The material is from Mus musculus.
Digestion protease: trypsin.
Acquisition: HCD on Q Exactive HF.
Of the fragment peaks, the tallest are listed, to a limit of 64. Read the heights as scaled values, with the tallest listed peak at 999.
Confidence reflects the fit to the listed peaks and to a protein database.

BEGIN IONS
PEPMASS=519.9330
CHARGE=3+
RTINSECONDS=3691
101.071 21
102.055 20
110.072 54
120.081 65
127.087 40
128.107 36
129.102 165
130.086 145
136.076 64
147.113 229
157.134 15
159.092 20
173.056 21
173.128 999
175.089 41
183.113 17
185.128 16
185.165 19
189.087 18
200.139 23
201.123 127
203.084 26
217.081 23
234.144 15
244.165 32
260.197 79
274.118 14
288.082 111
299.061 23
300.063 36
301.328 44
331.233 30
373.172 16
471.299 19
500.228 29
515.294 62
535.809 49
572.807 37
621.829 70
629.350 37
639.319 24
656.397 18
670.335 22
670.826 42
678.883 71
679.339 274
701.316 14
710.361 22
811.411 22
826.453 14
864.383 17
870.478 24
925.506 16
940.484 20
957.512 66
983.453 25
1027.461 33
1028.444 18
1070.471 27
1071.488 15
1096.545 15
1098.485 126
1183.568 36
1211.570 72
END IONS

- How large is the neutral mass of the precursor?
  By the relation M = (m/z − 1.00728) × 3, M is 1556.777 Da.

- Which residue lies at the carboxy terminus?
  K = lysine.

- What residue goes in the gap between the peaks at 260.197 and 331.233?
  The distance between the peaks is 71.036, which fits the residue mass of alanine (A), 71.037.

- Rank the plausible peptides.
  SLDGDLSGRYYALK
Probability correct: 99%
Other possibilities: nothing close

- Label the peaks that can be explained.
  147.11	y1
260.20	y2
331.23	y3
870.48	y7
957.51	y8
535.81	y9 2+
621.83	y11 2+
679.34	y12 2+
201.12	b2
373.17	b4
129.10	y1-H2O
130.09	y1-NH3
940.48	y8-NH3
670.34	y12-H2O 2+
670.83	y12-NH3 2+
183.11	b2-H2O
173.13	a2
157.13	internal-AL-CO
173.06	internal-DG
185.13	internal-AL
288.08	internal-DGD
136.08	Y immonium